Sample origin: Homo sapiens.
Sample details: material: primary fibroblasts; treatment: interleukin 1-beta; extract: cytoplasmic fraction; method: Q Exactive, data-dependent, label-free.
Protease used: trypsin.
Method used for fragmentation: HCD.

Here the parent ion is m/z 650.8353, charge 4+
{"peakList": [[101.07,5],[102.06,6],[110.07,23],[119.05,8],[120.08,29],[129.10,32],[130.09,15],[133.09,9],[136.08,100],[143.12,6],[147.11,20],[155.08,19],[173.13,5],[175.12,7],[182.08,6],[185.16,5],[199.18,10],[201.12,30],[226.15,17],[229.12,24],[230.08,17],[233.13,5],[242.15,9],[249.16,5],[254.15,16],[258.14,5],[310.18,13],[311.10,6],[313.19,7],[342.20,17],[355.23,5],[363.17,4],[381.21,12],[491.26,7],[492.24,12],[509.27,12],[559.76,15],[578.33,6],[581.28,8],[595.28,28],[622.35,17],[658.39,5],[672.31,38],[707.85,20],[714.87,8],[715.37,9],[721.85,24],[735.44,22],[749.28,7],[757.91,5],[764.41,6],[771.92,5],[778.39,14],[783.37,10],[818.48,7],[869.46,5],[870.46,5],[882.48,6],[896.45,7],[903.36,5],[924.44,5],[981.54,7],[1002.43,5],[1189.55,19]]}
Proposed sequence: DLLVHWC(cam)HGAPGVIYM(ox)LIQAYK (firm, 99%)
Share of listed intensity explained: 71%
Labelled peaks: {"y1": 147.11, "y2": 310.18, "y3": 381.21, "y4": 509.27, "y5": 622.35, "y6": 735.44, "b2": 229.12, "b3": 342.20, "b5": 578.33, "b6": 764.41, "b7": 924.44, "b9++": 559.76, "b10": 1189.55, "b10++": 595.28, "b12++": 672.31, "b13++": 721.85, "b14++": 778.39, "y1-H2O": 129.10, "y1-NH3": 130.09, "y4-H2O": 491.26, "y4-NH3": 492.24, "y7-CH4SO": 818.48, "y8-CH4SO": 981.54, "a2": 201.12, "int(PG)": 155.08, "int(IQ)": 242.15, "int(PGV)": 254.15, "int(YM(ox))": 311.10, "int(IQA)": 313.19, "int(LIQ)": 355.23, "int(QAY)": 363.17, "imm Q": 101.07, "imm H": 110.07, "imm Y": 136.08}